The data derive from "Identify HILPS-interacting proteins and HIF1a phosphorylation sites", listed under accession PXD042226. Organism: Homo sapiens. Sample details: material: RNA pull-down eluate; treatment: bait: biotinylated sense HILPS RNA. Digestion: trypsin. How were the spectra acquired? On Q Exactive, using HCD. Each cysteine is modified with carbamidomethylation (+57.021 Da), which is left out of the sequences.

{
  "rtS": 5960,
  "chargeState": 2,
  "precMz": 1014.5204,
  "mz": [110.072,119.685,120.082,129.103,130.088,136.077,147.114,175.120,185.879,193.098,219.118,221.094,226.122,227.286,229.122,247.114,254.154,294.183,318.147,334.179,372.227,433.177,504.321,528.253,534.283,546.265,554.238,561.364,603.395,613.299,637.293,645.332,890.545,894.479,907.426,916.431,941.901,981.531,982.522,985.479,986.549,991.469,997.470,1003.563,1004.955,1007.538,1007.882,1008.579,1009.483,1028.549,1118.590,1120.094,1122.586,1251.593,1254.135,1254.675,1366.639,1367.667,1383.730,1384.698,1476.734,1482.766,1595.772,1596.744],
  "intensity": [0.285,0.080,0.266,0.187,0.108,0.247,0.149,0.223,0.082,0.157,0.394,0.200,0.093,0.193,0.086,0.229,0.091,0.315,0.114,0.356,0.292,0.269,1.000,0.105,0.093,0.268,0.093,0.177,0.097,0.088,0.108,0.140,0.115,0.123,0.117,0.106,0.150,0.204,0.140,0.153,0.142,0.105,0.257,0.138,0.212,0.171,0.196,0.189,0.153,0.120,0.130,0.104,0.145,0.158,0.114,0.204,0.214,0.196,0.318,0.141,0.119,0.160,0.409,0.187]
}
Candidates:
1. M(+15.99)VADLVENSYSISVPIFK, good
Theoretical neutral mass: 2027.0285 Da; Mass error: -1.1 ppm; Bond coverage: 11 of 17; Species: Homo sapiens; Observed mass: 2027.026 Da
Assignments: y(1) (147.114); y(2) (294.183); y(4) (504.321); y(5) (603.395); y(8) (890.545); y(11) (1254.675); y(12) (1383.730); y(13) (1482.766); b(2) (247.114); b(3) (318.147); b(4) (433.177); b(5) (546.265); b(6) (645.332); y(1)-H2O (129.103); y(1)-NH3 (130.088); b(5)-H2O (528.253); a(2) (219.118); imm(F) (120.082); imm(Y) (136.077)